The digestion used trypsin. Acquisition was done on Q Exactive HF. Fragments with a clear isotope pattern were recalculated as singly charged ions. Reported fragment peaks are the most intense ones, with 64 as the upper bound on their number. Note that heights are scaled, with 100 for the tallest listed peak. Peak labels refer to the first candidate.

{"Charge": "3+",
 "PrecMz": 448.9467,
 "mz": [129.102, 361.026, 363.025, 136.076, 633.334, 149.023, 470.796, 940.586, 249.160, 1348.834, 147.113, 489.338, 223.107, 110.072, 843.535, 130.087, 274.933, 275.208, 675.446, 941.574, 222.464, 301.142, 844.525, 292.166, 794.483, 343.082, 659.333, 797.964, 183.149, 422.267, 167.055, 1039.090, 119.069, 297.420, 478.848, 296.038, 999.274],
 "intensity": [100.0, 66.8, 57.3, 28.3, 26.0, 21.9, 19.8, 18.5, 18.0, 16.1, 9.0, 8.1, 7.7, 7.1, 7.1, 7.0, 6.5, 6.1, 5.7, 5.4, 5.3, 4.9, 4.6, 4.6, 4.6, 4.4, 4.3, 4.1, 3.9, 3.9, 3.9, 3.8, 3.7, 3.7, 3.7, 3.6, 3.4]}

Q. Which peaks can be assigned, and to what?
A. 147.113 [y1], 275.208 [y2], 489.338 [y4], 675.446 [y6], 843.535 [y8], 422.267 [y8^2], 940.586 [y9], 470.796 [y9^2], 129.102 [y1-H2O], 130.087 [y1-NH3], 249.160 [a2], 136.076 [imm Y]

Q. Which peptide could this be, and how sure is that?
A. LYKPPASVTLKK
Probability: 99%

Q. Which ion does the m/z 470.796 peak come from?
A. m/z 470.796 is due to y9^2, that is, the last 9 residues (PPASVTLKK), charge 2+.